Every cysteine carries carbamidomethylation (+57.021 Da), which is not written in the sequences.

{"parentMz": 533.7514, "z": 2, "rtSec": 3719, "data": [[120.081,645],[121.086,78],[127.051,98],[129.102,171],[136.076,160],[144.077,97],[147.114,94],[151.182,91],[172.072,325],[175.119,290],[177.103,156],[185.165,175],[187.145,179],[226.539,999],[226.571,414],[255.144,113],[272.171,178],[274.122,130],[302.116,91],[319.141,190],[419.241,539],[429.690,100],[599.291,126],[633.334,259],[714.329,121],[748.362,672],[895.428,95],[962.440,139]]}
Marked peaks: 120.081 = imm(F), 121.086 = imm(F) iso1, 144.077 = a_2, 172.072 = b_2, 175.119 = y_1, 255.144 = y_2-NH3, 272.171 = y_2, 302.116 = b_3-NH3, 319.141 = b_3, 419.241 = y_3, 633.334 = y_5, 748.362 = y_6, 895.428 = y_7
Candidate sequences:
1. NGFDVDFPR, 99%
Modifications: none; Chemical formula: C48H67N13O15; Precursor error: +0.3 ppm; Backbone bonds with an ion: 6 of 8; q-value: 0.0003; Neutral mass: 1065.488 Da

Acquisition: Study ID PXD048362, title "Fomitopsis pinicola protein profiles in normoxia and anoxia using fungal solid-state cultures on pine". The biological material was derived from Fomitopsis pinicola. Proteolysis was carried out with trypsin. For these measurements the instrument was Orbitrap Exploris 480.